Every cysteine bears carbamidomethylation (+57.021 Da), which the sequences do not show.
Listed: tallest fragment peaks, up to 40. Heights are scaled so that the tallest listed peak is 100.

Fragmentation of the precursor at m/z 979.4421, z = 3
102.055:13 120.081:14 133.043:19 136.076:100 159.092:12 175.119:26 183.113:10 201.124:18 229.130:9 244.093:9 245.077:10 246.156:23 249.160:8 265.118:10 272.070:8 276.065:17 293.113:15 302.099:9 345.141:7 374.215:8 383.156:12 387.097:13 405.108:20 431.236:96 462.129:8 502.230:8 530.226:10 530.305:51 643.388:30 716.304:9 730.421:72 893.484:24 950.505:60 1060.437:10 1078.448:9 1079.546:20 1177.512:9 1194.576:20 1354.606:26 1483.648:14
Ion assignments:
175.119,y1 +R
246.156,y2 +A
374.215,y3 +Q
431.236,y4 +G
530.305,y5 +V
643.388,y6 +L
730.421,y7 +S
893.484,y8 +Y
950.505,y9 +G
1079.546,y10 +E
1194.576,y11 +D
1354.606,y12 +C
1483.648,y13 +E
1078.448,b9
1177.512,b10 +V
229.130,y2-NH3
383.156,b4-H2O
530.226,b5-H2O
716.304,b6-H2O
1060.437,b9-H2O
102.055,a1
201.124,a2
244.093,int(NE)
245.077,int(DE)
265.118,int(YE-CO)
276.065,int(CD)
293.113,int(YE)
302.099,int(DEG)
345.141,int(TNE)
387.097,int(ECD-H2O)
405.108,int(ECD)
462.129,int(CDEG)
120.081,imm F
133.043,imm C(cam)
136.076,imm Y
159.092,imm W
Possible identities:
1. EVN[Deamidated]GFWTNEVLYECDEGYSLVGQAR - 90%
Share of listed intensity explained: 96%
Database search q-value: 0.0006
Protein's organism: Equus caballus
Measured neutral mass: 2935.304 Da

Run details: The sample originates from Equus caballus. Sample details: material: synovial fluid; extract: ProteoMiner depleted. The sample was digested using trypsin. Instrument | Q Exactive.